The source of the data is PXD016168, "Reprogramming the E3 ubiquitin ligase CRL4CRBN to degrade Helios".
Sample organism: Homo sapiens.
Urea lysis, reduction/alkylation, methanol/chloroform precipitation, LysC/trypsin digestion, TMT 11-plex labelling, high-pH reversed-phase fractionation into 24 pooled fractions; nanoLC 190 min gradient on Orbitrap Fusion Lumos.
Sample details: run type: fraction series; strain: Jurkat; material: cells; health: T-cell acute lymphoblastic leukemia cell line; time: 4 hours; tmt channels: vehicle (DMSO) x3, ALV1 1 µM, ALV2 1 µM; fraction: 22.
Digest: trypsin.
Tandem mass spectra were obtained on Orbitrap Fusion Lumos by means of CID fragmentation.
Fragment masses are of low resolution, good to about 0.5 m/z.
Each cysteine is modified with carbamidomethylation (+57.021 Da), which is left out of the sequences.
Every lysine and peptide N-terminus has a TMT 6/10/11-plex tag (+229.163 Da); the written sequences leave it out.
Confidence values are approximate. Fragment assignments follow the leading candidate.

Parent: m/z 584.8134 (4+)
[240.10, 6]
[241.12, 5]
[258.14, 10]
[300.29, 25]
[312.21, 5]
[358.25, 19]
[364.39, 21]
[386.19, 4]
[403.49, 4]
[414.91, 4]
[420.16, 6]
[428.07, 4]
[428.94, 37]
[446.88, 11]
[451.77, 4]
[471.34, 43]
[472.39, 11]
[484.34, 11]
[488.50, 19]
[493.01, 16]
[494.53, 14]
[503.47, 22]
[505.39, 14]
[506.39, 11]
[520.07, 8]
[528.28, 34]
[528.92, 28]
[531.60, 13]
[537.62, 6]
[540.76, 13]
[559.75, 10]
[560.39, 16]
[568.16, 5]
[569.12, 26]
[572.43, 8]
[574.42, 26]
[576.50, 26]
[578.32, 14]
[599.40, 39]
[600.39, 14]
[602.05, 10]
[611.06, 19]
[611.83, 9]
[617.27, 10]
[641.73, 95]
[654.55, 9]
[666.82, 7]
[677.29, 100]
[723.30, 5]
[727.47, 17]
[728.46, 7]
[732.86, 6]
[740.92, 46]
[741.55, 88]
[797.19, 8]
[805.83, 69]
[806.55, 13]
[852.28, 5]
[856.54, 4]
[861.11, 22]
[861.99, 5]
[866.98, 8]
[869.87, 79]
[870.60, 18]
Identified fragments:
312.21,y2
358.25,b1
428.94,b5++
446.88,y7++
471.34,b2
472.39,b2 isotope
503.47,y8++
528.28,b7++
559.75,y9++
599.40,b3
600.39,b3 isotope
641.73,y10++
677.29,y11++
727.47,b4
728.46,b4 isotope
740.92,y12++
805.83,y13++
856.54,b5
869.87,y14++
Best candidate: QLQQEQAYLLSLQHDHR (confidence 99%)
Calculated monoisotopic mass: 2335.2236 Da
Precursor mass error: +0.4 ppm
Explained intensity: 52%
Bonds covered: 11 of 16
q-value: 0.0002
Protein match: Mitogen-activated protein kinase kinase kinase kinase 4 (MAP4K4, O95819)
Position in protein: 513-529
Order not shown by the fragments: S11-D15, H16-R17